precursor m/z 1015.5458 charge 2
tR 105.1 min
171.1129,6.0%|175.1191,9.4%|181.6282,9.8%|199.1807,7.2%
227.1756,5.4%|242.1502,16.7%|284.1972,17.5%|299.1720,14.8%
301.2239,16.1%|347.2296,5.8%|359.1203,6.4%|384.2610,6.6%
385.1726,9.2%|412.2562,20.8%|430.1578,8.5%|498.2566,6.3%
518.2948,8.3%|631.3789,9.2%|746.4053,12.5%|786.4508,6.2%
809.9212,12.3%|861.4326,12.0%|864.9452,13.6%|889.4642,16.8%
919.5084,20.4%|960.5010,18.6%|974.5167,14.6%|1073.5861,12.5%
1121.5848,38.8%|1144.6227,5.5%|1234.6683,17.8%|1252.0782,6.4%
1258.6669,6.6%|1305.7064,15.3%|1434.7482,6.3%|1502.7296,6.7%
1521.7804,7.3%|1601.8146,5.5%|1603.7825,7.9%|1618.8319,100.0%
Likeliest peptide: LGLQPSEAIFLDDLGSNLK
Posterior probability: 0.99
Modified residues: none; Mass error: +1.9 ppm; Matched intensity: 68%; Backbone bonds with an ion: 13 of 18
Annotation: y5 (518.2948), y6 +L (631.3789), y7 +D (746.4053), y8 +D (861.4326), y9 +L (974.5167), y10 +F (1121.5848), y11 +I (1234.6683), y12 +A (1305.7064), y13 +E (1434.7482), y14 +S (1521.7804), y15 +P (1618.8319), y15^2 (809.9212), b2 +LG (171.1129), b3 +L (284.1972), b4 +Q (412.2562), y15-NH3 (1601.8146), y16-H2O^2 (864.9452), a4 (384.2610), LQ internal (242.1502), GLQ internal (299.1720), PSEA internal (385.1726), PSEAI internal (498.2566)
Probable co-eluting peptide: LISLTDENALAGNEELTVK/2 at m/z 1015.54, with b2 (227.1756), y3 (347.2296), y8 (889.4642), y9 (960.5010), y10 (1073.5861), y11 (1144.6227), y12 (1258.6669), y14 (1502.7296), y15 (1603.7825)

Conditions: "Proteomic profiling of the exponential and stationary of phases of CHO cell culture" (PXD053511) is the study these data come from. Species: Cricetulus griseus. Cleavage enzyme: trypsin. The instrument was Orbitrap Eclipse, and the fragmentation method was HCD.